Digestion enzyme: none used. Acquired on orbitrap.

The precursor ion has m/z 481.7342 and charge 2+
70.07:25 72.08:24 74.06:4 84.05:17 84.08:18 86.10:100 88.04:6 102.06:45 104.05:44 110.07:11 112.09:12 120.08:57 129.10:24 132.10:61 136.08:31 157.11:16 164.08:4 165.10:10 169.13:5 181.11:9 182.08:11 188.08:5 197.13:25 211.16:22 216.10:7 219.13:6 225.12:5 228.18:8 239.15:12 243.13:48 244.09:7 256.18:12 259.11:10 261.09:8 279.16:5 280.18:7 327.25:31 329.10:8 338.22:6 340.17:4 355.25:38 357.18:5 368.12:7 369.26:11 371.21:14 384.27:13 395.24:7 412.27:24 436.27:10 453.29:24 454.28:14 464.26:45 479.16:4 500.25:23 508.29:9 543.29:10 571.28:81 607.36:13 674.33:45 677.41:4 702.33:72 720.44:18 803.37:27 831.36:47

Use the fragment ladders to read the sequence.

Charge 2+ and m/z 481.7342 put the neutral mass of the precursor at 961.454 Da.

b series, read from the N-terminus, beginning at a proton (1.007):
b2 256.18: +255.17 = a mass that would fit R + V
b3 371.21: +115.03 = D
b4 500.25: +129.04 = E
b5 571.28: +71.03 = A
b6 702.33: +131.05 = M
b7 831.36: +129.03 = E
From the last b ion to the whole peptide (MH+, less water): 113.09 = L/I

These singly charged ions give only part of the sequence: [255.17]DEAMEL. Any L could be I.

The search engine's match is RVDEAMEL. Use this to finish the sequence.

The gap of 255.17 is RV, calculated 255.170.
Total: 961.454 Da calculated, 961.454 Da from the precursor.

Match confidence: 99%
Identified fragments: 72.08 [imm V]; 84.05 [imm E-H2O]; 86.10 [imm L/I]; 88.04 [imm D]; 102.06 [imm E]; 104.05 [imm M]; 112.09 [imm R-NH3]; 132.10 [y1]; 228.18 [a2]; 239.15 [b2-NH3]; 243.13 [y2-H2O]; 256.18 [b2]; 261.09 [int. ME]; 371.21 [b3]; 500.25 [b4]; 543.29 [a5]; 571.28 [b5]; 674.33 [a6]; 702.33 [b6]; 803.37 [a7]; 831.36 [b7]